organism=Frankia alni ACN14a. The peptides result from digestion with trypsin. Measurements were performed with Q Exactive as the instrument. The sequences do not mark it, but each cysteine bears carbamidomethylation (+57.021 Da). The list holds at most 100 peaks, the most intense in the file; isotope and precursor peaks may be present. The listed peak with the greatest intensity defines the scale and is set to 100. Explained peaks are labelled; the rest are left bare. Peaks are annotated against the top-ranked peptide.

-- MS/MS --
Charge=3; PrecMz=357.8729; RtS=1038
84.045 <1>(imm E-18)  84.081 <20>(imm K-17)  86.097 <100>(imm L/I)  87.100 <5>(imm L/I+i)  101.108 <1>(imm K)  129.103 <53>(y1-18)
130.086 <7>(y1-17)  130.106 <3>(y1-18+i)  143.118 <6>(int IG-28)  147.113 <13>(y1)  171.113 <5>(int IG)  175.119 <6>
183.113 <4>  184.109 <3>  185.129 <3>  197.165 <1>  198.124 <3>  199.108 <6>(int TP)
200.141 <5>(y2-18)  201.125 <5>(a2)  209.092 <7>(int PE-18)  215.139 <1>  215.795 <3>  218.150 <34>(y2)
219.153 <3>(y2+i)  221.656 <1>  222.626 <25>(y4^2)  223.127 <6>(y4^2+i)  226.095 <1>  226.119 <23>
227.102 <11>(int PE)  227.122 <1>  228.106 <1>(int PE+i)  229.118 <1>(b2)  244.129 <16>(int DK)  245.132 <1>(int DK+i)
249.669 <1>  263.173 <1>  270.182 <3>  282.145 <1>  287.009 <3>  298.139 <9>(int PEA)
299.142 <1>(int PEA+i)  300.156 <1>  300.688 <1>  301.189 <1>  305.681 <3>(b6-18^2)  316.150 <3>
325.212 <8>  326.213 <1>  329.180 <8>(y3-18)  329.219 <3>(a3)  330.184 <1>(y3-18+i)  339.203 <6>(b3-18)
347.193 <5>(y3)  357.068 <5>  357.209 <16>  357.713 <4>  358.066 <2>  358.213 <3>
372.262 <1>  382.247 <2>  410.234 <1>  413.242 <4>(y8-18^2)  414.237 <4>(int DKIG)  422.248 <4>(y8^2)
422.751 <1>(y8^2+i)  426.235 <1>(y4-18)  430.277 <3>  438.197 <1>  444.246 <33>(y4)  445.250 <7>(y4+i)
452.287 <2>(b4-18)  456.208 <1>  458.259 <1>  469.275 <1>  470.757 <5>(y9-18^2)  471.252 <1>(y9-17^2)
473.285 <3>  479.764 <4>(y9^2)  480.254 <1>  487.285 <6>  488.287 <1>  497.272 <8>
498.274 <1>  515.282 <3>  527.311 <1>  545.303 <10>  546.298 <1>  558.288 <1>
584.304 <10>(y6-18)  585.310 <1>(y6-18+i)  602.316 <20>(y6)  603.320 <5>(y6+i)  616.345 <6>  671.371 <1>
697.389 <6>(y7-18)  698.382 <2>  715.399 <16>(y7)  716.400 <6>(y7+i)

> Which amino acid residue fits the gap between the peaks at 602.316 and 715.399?
The gap comes to 113.083. The residue that fits is leucine or isoleucine (L/I), residue mass 113.084.

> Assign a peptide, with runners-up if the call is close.
- LDKIGTPEAK, 99%

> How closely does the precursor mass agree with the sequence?
The m/z should be 357.8730 in theory, so the error is -0.3 ppm.

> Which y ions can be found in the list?
y1, y2, y3, y4, y6, y7, y8 and y9.